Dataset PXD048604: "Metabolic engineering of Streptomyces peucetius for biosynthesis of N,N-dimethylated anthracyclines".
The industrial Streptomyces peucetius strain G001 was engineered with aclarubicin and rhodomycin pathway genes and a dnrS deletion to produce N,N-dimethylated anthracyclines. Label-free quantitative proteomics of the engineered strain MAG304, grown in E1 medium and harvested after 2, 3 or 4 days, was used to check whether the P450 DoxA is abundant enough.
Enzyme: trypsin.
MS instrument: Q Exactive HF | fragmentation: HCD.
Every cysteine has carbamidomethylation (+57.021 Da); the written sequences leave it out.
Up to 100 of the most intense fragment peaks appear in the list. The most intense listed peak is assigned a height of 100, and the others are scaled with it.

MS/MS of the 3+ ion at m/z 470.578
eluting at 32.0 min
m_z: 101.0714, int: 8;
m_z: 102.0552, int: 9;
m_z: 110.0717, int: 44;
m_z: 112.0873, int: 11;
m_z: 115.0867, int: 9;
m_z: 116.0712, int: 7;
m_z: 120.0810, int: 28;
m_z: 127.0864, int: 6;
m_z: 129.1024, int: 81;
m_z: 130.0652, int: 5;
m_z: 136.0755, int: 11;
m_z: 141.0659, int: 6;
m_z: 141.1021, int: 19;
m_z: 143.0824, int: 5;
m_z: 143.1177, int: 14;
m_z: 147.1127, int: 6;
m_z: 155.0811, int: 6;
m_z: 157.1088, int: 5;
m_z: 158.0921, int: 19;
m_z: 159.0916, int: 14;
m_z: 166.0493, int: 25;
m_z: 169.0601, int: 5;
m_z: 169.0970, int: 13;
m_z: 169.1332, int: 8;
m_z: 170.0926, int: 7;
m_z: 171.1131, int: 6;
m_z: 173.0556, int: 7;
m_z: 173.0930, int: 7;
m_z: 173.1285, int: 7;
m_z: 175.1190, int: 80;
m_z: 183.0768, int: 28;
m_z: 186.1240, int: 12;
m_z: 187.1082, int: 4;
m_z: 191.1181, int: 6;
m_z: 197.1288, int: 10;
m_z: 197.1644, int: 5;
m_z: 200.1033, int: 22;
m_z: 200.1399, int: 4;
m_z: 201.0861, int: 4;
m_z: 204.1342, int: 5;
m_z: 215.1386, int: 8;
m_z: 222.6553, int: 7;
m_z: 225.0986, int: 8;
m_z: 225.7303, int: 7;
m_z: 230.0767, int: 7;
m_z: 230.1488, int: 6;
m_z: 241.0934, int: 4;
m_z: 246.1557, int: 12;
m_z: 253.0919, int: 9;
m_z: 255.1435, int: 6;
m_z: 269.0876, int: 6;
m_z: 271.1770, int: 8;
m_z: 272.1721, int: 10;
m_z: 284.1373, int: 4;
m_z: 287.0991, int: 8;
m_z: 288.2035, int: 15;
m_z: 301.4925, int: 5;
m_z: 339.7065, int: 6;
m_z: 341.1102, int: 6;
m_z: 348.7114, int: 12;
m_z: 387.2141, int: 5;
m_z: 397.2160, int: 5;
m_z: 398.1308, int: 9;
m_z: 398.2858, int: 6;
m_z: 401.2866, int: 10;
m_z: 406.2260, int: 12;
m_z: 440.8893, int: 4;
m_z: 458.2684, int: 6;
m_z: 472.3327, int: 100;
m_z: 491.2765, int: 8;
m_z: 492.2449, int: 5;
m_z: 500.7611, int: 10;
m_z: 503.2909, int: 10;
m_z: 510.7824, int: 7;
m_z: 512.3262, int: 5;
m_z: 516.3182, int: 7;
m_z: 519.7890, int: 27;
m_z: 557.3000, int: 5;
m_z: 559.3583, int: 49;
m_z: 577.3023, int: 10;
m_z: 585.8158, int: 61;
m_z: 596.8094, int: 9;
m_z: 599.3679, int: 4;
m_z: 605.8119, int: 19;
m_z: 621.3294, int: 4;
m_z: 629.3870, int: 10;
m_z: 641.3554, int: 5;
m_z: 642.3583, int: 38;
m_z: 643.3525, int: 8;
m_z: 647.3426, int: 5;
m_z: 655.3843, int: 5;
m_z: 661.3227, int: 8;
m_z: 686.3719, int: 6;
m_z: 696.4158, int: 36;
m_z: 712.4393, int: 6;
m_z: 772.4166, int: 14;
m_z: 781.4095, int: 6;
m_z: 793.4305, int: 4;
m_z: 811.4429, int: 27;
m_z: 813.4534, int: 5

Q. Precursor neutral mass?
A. 1408.712 Da [(m/z − 1.00728) × 3].

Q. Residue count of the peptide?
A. Number of residues: 14.

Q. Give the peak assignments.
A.
175.1190 y1 +R
288.2035 y2 +L
401.2866 y3 +L
559.3583 y5 +SA
696.4158 y6 +H
348.7114 y6++
811.4429 y7 +D
406.2260 y7++
491.2765 y9++ +GL
519.7890 y10++ +G
577.3023 y11++ +D
605.8119 y12++ +G
200.1033 b2 +AQ
157.1088 y1-H2O
158.0921 y1-NH3
271.1770 y2-NH3
339.7065 y6-H2O++
793.4305 y7-H2O
397.2160 y7-H2O++
510.7824 y10-H2O++
596.8094 y12-H2O++
661.3227 y13-NH3++
183.0768 b2-NH3
143.1177 int. GL-CO
171.1131 int. GL
173.0556 int. GD
225.0986 int. HS
230.0767 int. GDG
253.0919 int. DH
287.0991 int. GDGG
101.0714 Q immonium
110.0717 H immonium
112.0873 R-NH3 immonium

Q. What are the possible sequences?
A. AQGDGGLDHSALLR
Conf.: almost certain, 99%
Other possibilities: nothing close

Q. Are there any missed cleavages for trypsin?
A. None were missed.

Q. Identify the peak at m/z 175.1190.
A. The ion at m/z 175.1190 is y1, corresponding to the last residue (R), charge 1+.

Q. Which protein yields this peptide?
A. 2-hydroxy-3-oxopropionate reductase (OGH68_30015, A0ABY6IE81), residues 272 to 285.